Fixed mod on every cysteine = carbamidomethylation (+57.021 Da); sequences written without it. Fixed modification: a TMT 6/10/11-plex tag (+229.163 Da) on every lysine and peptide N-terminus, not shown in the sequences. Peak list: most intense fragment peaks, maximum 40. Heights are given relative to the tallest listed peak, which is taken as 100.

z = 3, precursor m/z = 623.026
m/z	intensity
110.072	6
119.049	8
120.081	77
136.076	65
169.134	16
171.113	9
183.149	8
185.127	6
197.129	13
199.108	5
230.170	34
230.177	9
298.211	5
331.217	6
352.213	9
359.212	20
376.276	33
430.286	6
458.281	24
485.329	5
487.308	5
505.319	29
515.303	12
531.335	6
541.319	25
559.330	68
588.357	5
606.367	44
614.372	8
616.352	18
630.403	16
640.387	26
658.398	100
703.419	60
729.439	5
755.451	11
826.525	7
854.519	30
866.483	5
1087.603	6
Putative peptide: EVTVPVFYPTEK (confidence 0.99)
Theoretical neutral mass: 1866.0544 Da
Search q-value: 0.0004
Protein's organism: Homo sapiens
Order taken from the database: none
Fragment ions: 376.28: y1; 505.32: y2; 606.37: y3; 703.42: y4; 352.21: y4++; 866.48: y5; 359.21: b1; 458.28: b2; 559.33: b3; 658.40: b4; 755.45: b5; 854.52: b6; 487.31: y2-H2O; 588.36: y3-H2O; 541.32: b3-H2O; 640.39: b4-H2O; 331.22: a1; 430.29: a2; 531.34: a3; 630.40: a4; 826.53: a6; 169.13: internal VP-CO; 171.11: internal PT-CO; 197.13: internal VP; 199.11: internal PT; 120.08: immonium F; 136.08: immonium Y; 230.17: tag ion

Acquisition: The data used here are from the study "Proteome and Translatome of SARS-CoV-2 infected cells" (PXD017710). The sample is from Homo sapiens. The sample: run type: fraction series; material: cells; fraction: 5. The protein sample was treated with trypsin for digestion. For these measurements the instrument was Q Exactive HF and fragmentation was done by HCD.